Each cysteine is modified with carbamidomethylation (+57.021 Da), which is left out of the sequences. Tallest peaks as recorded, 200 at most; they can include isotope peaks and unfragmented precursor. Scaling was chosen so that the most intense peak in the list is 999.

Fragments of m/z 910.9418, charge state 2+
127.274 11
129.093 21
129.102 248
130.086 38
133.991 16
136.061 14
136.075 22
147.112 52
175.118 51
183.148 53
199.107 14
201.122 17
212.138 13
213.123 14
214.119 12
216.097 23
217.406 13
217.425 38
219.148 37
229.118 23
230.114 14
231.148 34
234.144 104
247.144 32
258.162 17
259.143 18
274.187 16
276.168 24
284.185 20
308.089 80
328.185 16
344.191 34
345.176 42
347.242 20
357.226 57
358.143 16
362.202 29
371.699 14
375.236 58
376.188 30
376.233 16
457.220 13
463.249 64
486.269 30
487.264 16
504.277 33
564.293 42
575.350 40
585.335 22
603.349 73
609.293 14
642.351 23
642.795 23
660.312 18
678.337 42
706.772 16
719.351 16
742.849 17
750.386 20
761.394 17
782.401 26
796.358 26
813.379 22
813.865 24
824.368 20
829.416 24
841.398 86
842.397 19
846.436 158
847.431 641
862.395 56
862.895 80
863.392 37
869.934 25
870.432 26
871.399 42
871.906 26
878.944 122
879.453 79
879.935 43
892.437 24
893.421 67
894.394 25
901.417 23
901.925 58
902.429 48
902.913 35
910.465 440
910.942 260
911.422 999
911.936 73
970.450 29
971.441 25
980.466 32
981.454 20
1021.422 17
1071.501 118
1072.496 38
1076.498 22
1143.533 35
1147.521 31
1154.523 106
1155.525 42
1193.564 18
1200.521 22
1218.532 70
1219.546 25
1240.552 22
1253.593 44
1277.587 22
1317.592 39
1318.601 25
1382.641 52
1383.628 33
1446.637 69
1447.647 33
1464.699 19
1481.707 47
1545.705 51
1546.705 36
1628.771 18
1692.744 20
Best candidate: KFVEVM[Oxidation]TEYNTTQSK 99%
Formula: C79H125N19O28S
Calculated monoisotopic mass: 1819.8662 Da
Matched intensity: 39%
Taxon: Danio rerio
Order not shown by the fragments: none
Peak labels: 129.10 [y1-H2O] | 130.09 [y1-NH3] | 136.08 [imm(Y)] | 147.11 [y1] | 234.14 [y2] | 258.16 [b2-H2O] | 259.14 [b2-NH3] | 276.17 [b2] | 328.19 [internal VEV] | 344.19 [y3-H2O] | 345.18 [y3-NH3] | 347.24 [a3] | 357.23 [b3-H2O] | 362.20 [y3] | 375.24 [b3] | 376.19 [internal FVE] | 463.25 [y4] | 486.27 [b4-H2O] | 504.28 [b4] | 564.29 [y5] | 575.35 [a5] | 585.34 [b5-H2O] | 603.35 [b5] | 678.34 [y6] | 750.39 [b6] | 824.37 [y7-NH3] | 841.40 [y7] | 842.40 [y7 isotope] | 901.93 [parent-H2O²⁺] | 902.43 [parent-H2O²⁺ isotope] | 910.94 [parent²⁺] | 970.45 [y8] | 980.47 [b8] | 1071.50 [y9] | 1072.50 [y9 isotope] | 1143.53 [b9] | 1154.52 [y10-CH4SO] | 1155.53 [y10-CH4SO isotope] | 1200.52 [y10-H2O] | 1218.53 [y10] | 1219.55 [y10 isotope] | 1240.55 [b10-NH3] | 1253.59 [y11-CH4SO] | 1317.59 [y11] | 1318.60 [y11 isotope] | 1382.64 [y12-CH4SO] | 1446.64 [y12] | 1447.65 [y12 isotope] | 1481.71 [y13-CH4SO] | 1545.71 [y13] | 1546.71 [y13 isotope] | 1628.77 [y14-CH4SO] | 1692.74 [y14]

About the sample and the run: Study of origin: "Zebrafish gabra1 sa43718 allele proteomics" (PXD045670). Sample organism: Danio rerio. Sample conditions: material: whole brain homogenate. Digestion of the proteins employed trypsin. The spectra were recorded on Q Exactive.